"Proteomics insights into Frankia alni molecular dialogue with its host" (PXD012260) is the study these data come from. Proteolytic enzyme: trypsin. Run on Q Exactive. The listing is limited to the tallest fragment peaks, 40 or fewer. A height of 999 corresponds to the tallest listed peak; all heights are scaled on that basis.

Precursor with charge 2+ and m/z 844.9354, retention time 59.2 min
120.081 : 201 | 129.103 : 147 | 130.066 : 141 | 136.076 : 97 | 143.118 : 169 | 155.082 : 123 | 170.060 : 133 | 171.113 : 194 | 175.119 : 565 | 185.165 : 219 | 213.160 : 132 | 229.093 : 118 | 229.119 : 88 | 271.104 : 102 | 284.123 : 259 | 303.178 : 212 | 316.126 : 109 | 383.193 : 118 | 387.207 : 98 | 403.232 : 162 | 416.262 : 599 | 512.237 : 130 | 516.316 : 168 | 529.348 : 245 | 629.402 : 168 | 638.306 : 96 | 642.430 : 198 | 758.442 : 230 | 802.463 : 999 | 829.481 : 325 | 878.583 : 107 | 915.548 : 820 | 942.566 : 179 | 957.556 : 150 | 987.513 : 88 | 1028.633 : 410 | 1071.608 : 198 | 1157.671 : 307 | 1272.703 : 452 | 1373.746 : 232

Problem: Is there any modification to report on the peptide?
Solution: Yes, specifically carbamidomethylation on C10.

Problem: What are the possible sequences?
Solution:
* GGNSTDELIC(cam)LILQR [very strong, 99%]

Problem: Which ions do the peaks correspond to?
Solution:
802.46 y6
915.55 y7
416.26 y3
175.12 y1
1272.70 y10
1028.63 y8
1157.67 y9
529.35 y4
1373.75 y11
303.18 y2
642.43 y5
229.09 b3
316.13 b4
387.21 internal-LIC(cam)
Probably mixed in: AVSAGTSFGTPTPGEVELAELIVER (3+), giving b2 171.11, y3 403.23, y4 516.32, y5 629.40, y6 758.44, y7 829.48, y8 942.57, y9 1071.61